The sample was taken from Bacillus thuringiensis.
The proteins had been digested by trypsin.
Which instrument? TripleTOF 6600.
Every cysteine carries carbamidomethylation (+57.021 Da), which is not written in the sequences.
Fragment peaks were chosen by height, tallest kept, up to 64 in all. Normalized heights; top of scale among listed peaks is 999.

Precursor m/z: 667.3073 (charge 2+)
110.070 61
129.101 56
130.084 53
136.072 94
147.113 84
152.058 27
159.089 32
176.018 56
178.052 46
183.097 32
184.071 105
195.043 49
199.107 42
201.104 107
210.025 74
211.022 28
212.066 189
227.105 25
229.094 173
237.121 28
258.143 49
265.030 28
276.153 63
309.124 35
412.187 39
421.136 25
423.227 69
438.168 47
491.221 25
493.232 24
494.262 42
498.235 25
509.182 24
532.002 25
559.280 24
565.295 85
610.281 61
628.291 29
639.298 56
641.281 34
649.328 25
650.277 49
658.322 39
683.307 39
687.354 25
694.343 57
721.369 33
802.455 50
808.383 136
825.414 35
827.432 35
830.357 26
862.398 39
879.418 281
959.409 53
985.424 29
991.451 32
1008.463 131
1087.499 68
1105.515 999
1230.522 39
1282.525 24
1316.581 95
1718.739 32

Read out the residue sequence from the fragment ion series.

Precursor at m/z 667.3073 and 2+, hence neutral mass 1332.600 Da.

The y series goes from the C-terminus, and its starting value is water plus a proton (19.018):
y1 147.113: +128.095 = K
y2 276.153: +129.040 = E
y3 423.227: +147.074 = F
y4 494.262: +71.035 = A
y5 565.295: +71.033 = A
y6 694.343: +129.048 = E
y7 808.383: +114.040 = N
y8 879.418: +71.035 = A
y9 1008.463: +129.045 = E
y10 1105.515: +97.052 = P
Spacing between the final y ion and MH+: 228.09 = a gap that fits D + L/I, or E + V, or M + P, or N + N (order open)

Reading, N- to C-terminus: [gap 228.09]PEANEAAFEK (unresolved stretches are given as masses).

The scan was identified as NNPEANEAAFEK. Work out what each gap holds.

NN weighs 228.086, for the gap of 228.09.
Peptide mass: 1332.595 Da (calculated).

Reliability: 99%
Marked peaks: y1-18 (129.101), y1-17 (130.084), y1 (147.113), PE-28 internal (199.107), b2-17 (212.066), PE internal (227.105), b2 (229.094), y2-18 (258.143), y2 (276.153), b3-17 (309.124), y3 (423.227), b4-17 (438.168), y4 (494.262), y5 (565.295), y11(2+) (610.281), y6 (694.343), y7 (808.383), y8-17 (862.398), y8 (879.418), y9-17 (991.451), y9 (1008.463), y10-18 (1087.499), y10 (1105.515)